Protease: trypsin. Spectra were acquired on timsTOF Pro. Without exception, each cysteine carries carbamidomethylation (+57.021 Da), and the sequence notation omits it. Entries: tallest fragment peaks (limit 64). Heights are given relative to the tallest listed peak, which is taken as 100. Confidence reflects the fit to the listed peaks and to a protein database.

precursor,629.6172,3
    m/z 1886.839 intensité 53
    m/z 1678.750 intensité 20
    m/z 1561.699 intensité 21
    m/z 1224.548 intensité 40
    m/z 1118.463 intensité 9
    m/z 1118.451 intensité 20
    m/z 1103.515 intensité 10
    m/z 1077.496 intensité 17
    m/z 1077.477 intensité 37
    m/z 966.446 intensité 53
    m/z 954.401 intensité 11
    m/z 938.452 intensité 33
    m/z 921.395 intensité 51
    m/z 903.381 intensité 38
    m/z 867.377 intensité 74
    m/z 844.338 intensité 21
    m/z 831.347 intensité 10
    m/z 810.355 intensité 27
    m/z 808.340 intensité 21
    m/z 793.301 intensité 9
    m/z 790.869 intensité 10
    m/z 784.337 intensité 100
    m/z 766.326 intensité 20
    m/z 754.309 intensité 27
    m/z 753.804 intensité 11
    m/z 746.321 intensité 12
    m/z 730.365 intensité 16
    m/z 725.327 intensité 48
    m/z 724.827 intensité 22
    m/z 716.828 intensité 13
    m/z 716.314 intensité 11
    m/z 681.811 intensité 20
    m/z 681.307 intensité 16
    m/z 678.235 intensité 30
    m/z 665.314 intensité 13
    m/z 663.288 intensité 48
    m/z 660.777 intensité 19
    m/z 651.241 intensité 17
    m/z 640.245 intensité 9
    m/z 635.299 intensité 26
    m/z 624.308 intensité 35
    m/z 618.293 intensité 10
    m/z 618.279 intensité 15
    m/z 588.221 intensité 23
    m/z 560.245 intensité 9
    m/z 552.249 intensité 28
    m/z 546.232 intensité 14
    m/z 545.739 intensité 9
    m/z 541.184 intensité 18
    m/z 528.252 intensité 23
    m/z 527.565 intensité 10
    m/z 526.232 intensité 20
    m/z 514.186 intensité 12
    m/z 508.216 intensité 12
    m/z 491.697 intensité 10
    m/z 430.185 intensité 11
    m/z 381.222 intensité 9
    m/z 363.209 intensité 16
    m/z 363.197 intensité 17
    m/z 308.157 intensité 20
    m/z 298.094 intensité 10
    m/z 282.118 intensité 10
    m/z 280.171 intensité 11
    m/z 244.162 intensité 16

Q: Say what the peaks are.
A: [(784.34, "y7"), (867.38, "b8"), (1886.84, "precursor"), (966.45, "b9"), (921.40, "y8"), (663.29, "b6"), (1224.55, "y11"), (903.38, "y8-H2O"), (624.31, "y6"), (938.45, "a9"), (552.25, "b10++"), (810.36, "b7"), (724.83, "y13++"), (526.23, "b5"), (308.16, "b3"), (681.81, "y12++ M+1"), (766.33, "y7-H2O"), (1678.75, "y15"), (660.78, "b12++"), (1077.50, "y10"), (363.21, "y3-H2O"), (244.16, "y2"), (681.31, "y12++"), (508.22, "b5-H2O"), (716.31, "y13-NH3++"), (753.80, "b14++"), (298.09, "internal HC"), (1103.52, "b10"), (381.22, "y3")]

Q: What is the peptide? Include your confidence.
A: (pyro)-QPVMSHFGVHCGADHPK
Probability correct: 0.99
Lower-ranked matches: nothing close

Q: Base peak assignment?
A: It is y7 at m/z 784.337: the last 7 residues (CGADHPK), charge 1+.

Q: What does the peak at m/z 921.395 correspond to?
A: For m/z 921.395, the assignment is y8: the last 8 residues (HCGADHPK), charge 1+.

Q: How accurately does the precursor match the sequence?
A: The error is -2.9 ppm, given a calculated m/z of 629.6190.